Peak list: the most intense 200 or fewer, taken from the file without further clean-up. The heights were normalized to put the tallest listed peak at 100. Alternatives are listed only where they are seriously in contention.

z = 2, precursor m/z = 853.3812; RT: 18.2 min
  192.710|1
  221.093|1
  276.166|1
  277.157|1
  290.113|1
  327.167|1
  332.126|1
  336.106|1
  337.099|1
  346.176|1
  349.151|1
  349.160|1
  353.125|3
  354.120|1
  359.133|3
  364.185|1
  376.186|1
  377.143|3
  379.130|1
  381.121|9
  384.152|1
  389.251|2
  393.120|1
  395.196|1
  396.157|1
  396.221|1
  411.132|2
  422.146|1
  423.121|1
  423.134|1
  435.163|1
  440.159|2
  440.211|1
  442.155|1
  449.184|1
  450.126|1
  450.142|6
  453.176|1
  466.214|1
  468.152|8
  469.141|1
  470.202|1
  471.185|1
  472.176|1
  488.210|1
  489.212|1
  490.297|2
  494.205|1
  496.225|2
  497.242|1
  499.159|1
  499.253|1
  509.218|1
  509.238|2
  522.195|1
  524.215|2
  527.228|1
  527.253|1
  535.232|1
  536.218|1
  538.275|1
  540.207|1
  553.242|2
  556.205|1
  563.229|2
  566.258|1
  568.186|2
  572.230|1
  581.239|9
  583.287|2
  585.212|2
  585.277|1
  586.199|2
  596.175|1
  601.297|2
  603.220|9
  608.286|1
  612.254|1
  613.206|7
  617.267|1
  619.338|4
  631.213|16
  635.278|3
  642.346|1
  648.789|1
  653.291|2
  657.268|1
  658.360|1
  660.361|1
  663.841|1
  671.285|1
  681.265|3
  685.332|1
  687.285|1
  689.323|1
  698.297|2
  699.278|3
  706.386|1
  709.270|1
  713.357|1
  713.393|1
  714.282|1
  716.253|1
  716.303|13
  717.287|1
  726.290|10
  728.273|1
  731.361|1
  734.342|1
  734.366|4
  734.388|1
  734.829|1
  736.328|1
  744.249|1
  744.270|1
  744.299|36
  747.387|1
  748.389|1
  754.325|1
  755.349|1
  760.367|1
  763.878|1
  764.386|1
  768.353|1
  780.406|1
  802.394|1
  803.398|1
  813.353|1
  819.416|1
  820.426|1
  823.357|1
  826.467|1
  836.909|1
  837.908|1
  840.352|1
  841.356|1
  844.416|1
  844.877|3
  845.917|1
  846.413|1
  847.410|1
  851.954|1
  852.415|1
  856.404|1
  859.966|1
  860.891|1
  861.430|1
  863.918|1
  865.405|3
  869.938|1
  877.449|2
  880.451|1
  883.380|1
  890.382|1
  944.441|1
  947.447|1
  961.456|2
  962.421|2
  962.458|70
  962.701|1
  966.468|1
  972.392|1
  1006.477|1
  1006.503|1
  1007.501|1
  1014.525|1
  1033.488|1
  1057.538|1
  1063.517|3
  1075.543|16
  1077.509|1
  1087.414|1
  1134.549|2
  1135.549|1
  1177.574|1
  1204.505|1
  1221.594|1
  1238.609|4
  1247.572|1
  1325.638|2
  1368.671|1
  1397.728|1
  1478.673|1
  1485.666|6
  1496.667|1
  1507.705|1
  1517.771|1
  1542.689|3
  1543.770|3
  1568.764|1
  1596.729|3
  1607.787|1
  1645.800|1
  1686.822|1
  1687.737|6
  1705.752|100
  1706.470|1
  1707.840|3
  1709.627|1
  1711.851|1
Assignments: y2 at 276.166; y3 at 389.251; y4 at 490.297; y5 at 619.338; y6 at 734.366; y7 at 865.405; y8 at 962.458; y9 at 1075.543; y9^2 at 538.275; y10 at 1238.609; y11 at 1325.638; y12 at 1485.666; y13 at 1542.689; b2 at 221.093; b3 at 381.121; b4 at 468.152; b5 at 631.213; b6 at 744.299; b8 at 972.392; b9 at 1087.414; y8-H2O at 944.441; y9-H2O at 1057.538; y12-NH3^2 at 734.829; b4-H2O at 450.142; b5-H2O at 613.206; b6-H2O at 726.290; a3 at 353.125; a4 at 440.159; a5 at 603.220; a6 at 716.303; parent at 1705.752; SYL-H2O internal at 346.176; SYL internal at 364.185; C(cam)SY-H2O internal at 393.120; C(cam)SY internal at 411.132; C(cam)SYL internal at 524.215
First choice: YGC(cam)SYLPMDETLTR
P(correct): 99%
Alternatives: nothing close
Molecular formula: C73H112N18O25S2; Calculated monoisotopic mass: 1704.7487 Da; Bond coverage: 12 of 13; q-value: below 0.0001; Protein: Imidazoleglycerol-phosphate dehydratase (hisB, B2UL23); Residues: 91-104; Organism: Akkermansia muciniphila

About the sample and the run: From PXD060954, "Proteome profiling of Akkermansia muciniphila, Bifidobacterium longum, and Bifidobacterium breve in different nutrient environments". Biological source: Akkermansia muciniphila ATCC BAA-835. Conditions of this sample: strain: ATCC BAA-835; treatment: monoculture; medium: BHI base medium; material: cell pellet; time: 24 h. Proteolytic enzyme: trypsin. The spectra were recorded on timsTOF Pro.